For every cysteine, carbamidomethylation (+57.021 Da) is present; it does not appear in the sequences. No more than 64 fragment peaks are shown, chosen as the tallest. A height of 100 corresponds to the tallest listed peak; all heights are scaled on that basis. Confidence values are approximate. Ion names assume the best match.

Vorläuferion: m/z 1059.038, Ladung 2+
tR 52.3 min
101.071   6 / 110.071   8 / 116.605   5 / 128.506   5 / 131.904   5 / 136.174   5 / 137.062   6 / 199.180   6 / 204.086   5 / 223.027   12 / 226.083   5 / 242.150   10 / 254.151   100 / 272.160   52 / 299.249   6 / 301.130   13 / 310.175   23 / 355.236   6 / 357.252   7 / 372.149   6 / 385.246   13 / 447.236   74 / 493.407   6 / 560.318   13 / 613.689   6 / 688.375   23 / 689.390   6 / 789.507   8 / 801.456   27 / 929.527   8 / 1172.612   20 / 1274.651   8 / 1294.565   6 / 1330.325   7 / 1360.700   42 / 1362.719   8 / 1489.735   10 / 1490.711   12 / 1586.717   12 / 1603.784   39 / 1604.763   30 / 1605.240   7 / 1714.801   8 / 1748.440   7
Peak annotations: 310.18 y2, 447.24 y3, 560.32 y4, 688.38 y5, 801.46 y6, 929.53 y7, 1172.61 y9, 1360.70 y11, 1489.74 y12, 1603.78 y13, 272.16 b3, 385.25 b4, 1586.72 y13-NH3, 1714.80 y14-NH3, 254.15 b3-H2O, 357.25 a4, 242.15 int(LQ), 301.13 int(HY), 355.24 int(LLQ), 101.07 imm. Q, 110.07 imm. H
Top candidate: ASLLQNESTNEQLQIHYK selected as M+1 [probable]
Monoisotopic mass: 2115.0596 Da
Matched intensity: 74%
Protein match: COP9 signalosome complex subunit 4 (COPS4, Q9BT78)
Species: Homo sapiens
Neutral mass: 2116.061 Da (M+1 peak)
Order taken from the database: A1-L3, S8-T9, N10-E11, Y17-K18

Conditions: The sample comes from Homo sapiens. Sample conditions: material: liver tissue; method: LC-MS/MS, Q Exactive HF. Peptides were produced with trypsin as the protease. Tandem mass spectra were obtained by HCD.